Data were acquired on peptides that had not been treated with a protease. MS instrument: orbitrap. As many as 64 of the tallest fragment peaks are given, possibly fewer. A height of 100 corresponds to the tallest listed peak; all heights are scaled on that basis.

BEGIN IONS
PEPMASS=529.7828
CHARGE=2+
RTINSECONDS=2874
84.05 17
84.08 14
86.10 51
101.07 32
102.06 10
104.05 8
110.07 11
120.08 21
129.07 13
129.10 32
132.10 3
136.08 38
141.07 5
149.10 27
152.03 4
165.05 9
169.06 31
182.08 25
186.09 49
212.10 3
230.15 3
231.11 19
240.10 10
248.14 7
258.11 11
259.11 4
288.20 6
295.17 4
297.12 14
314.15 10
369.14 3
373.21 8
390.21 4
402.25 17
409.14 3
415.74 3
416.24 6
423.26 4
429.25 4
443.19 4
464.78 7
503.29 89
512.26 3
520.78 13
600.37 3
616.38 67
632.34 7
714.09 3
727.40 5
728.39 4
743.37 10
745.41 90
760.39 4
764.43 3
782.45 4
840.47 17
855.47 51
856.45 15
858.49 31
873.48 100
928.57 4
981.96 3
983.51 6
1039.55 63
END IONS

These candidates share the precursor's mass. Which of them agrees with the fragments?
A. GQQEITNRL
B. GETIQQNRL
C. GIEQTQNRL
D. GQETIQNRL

Candidate A, GQQEITNRL.

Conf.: firm, 99%
Annotated peaks: 873.48 y7, 745.41 y6, 503.29 y4, 616.38 y5, 86.10 immonium L/I, 855.47 y7-H2O, 186.09 b2, 101.07 immonium Q, 169.06 b2-NH3, 84.05 immonium E-H2O, 402.25 y3, 856.45 y7-NH3, 297.12 b3-NH3, 520.78 p-H2O 2+, 258.11 internal-QE, 314.15 b3, 102.06 immonium E, 240.10 internal-QE-H2O, 288.20 y2, 727.40 y6-H2O, 443.19 b4, 728.39 y6-NH3, 132.10 y1